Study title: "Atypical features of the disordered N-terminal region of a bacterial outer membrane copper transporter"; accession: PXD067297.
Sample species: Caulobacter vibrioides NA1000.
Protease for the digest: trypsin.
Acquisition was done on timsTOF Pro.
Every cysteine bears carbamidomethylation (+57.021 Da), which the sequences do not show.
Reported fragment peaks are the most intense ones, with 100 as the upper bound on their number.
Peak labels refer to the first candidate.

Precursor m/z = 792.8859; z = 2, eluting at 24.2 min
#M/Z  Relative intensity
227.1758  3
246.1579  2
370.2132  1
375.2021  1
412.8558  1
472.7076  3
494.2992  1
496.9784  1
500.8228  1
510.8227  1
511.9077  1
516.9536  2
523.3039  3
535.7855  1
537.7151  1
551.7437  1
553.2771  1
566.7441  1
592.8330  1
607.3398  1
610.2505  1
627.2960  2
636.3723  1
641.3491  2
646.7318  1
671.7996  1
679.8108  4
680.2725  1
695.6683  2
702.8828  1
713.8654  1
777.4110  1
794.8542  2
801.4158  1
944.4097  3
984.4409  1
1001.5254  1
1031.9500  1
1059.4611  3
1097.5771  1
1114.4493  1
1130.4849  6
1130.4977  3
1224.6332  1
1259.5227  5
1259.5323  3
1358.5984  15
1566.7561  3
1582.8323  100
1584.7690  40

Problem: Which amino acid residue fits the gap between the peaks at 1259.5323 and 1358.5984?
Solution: Here the gap is 99.0661, a match for valine (V) with its residue mass of 99.0684.

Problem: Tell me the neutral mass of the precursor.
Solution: Evaluating 2 × (m/z − 1.00728) gives 1583.757 Da.

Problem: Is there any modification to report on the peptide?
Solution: The answer is no.

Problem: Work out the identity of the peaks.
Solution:
- b2, 227.1758
- y2, 246.1579
- y3, 375.2021
- y8^2, 472.7076
- y5-NH3, 610.2505
- y5, 627.2960
- b6, 641.3491
- y12^2, 679.8108
- b8-H2O, 777.4110
- y8, 944.4097
- y9, 1059.4611
- y10, 1130.4849
- y11, 1259.5323
- y12, 1358.5984
- p, 1584.7690

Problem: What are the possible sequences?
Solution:
#1 LIVEADGPYHDEAR (99%)

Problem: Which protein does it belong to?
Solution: Very short patch repair (Vsr) endonuclease (CCNA_02930, A0A0H3CAC1), residues 110 to 123.

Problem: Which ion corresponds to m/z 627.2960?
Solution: m/z 627.2960 is y5: the last 5 residues (HDEAR), charge 1+.

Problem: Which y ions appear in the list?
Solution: y2, y3, y5, y8, y9, y10, y11 and y12.

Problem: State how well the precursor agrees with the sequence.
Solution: The calculated m/z equals 792.8863; accordingly, the error equals -0.5 ppm.